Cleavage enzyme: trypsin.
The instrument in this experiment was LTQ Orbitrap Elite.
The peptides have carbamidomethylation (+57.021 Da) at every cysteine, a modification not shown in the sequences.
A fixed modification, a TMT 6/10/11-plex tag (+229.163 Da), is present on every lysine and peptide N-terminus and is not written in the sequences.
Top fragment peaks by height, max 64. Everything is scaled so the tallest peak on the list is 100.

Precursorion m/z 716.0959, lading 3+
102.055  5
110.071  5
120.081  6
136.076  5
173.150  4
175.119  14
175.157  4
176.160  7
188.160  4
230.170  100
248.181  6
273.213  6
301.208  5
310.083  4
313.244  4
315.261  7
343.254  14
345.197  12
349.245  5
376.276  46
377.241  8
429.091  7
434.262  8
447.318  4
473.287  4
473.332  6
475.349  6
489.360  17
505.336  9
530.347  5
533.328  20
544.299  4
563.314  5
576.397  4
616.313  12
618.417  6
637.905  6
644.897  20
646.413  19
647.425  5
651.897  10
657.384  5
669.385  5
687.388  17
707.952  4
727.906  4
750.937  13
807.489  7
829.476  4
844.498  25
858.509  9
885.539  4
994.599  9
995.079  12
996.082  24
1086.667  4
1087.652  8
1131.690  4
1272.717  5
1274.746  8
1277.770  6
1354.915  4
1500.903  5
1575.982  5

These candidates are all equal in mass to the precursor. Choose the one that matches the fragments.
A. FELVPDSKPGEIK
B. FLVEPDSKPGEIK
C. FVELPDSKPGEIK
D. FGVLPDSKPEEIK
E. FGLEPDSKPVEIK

D fits best. Tally of matched b and y ions: 5 for A, 5 for B, 5 for C, 14 for D and 6 for E.

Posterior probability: 99%
Peak assignments:
y1 376.276
y2 489.360
y5 844.498
y7^2+ 644.897
y9^2+ 750.937
y10^2+ 807.489
y12^2+ 885.539
b1 377.241
b2 434.262
b3 533.328
b4 646.413
b6 858.509
b8^2+ 651.897
b11^2+ 829.476
a1 349.245
a3 505.336
a4 618.417
immonium E 102.055
immonium F 120.081
tag ion 230.170